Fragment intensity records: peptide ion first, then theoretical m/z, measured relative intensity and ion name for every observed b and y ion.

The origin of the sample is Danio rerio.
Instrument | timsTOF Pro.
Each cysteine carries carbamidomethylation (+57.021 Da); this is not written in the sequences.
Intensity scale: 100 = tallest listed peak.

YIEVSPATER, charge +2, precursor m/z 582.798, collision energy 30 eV
[
277.1547 19 "b2"
304.1616 18 "y2"
405.2092 9 "y3"
406.1973 26 "b3"
476.2463 10 "y4"
505.2657 16 "b4"
573.2991 62 "y5"
592.2977 12 "b5"
660.3311 71 "y6"
689.3505 23 "b6"
759.3995 100 "y7"
760.3876 10 "b7"
888.4421 63 "y8"
1001.5262 5 "y9"
]

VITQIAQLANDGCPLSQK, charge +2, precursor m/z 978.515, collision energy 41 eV
[
213.1598 44 "b2"
275.1714 8 "y2"
314.2074 35 "b3"
362.2034 42 "y3"
442.2660 100 "b4"
475.2875 47 "y4"
555.3501 42 "b5"
572.3402 83 "y5"
626.3872 50 "b6"
732.3709 33 "y6"
754.4457 94 "b7"
789.3923 38 "y7"
867.5298 95 "b8"
904.4193 48 "y8"
938.5670 42 "b9"
1018.4622 50 "y9"
1052.6099 28 "b10"
1089.4994 59 "y10"
1167.6368 34 "b11"
1202.5834 41 "y11"
1224.6583 27 "b12"
1330.6420 25 "y12"
1384.6890 20 "b13"
1401.6791 10 "y13"
1514.7632 19 "y14"
1594.8258 18 "b15"
]

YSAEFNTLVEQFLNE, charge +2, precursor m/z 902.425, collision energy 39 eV
[
251.1026 29 "b2"
262.1034 53 "y2"
322.1397 84 "b3"
375.1874 32 "y3"
451.1823 12 "b4"
522.2559 100 "y4"
598.2507 14 "b5"
650.3144 30 "y5"
712.2937 79 "b6"
779.3570 63 "y6"
813.3414 26 "b7"
878.4254 29 "y7"
926.4254 42 "b8"
991.5095 28 "y8"
1025.4939 37 "b9"
1154.5364 12 "b10"
1282.5950 13 "b11"
]

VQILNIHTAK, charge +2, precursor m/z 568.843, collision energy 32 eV
[
228.1343 68 "b2"
319.1976 100 "y3"
341.2183 19 "b3"
454.3024 36 "b4"
456.2565 58 "y4"
568.3453 17 "b5"
569.3406 28 "y5"
683.3835 94 "y6"
796.4676 51 "y7"
818.4883 15 "b7"
909.5516 65 "y8"
919.5359 15 "b8"
1037.6102 37 "y9"
]

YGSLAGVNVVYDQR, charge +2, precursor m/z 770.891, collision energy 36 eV
[
221.0921 22 "b2"
303.1775 61 "y2"
308.1241 81 "b3"
418.2045 21 "y3"
421.2082 34 "b4"
492.2453 51 "b5"
549.2667 21 "b6"
581.2678 100 "y4"
648.3351 23 "b7"
680.3362 75 "y5"
762.3781 21 "b8"
779.4046 35 "y6"
861.4465 25 "b9"
893.4476 38 "y7"
960.5149 21 "b10"
992.5160 13 "y8"
1049.5375 52 "y9"
1120.5746 23 "y10"
1123.5782 10 "b11"
1238.6052 9 "b12"
1377.7122 12 "y13"
]

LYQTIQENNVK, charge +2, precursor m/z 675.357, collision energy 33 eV
[
277.1547 17 "b2"
360.2242 39 "y3"
405.2133 72 "b3"
474.2671 59 "y4"
506.2609 37 "b4"
603.3097 73 "y5"
619.3450 19 "b5"
731.3682 100 "y6"
844.4523 36 "y7"
876.4462 20 "b7"
945.5000 74 "y8"
990.4891 33 "b8"
1073.5586 9 "y9"
1104.5320 19 "b9"
1203.6005 9 "b10"
1236.6219 28 "y10"
]

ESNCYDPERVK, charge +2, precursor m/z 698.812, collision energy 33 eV
[
246.1812 100 "y2"
331.1248 72 "b3"
402.2823 58 "y3"
491.1555 91 "b4"
531.3250 74 "y4"
628.3777 47 "y5"
654.2188 81 "b5"
743.4046 58 "y6"
769.2457 17 "b6"
906.4680 60 "y7"
1066.4987 23 "y8"
]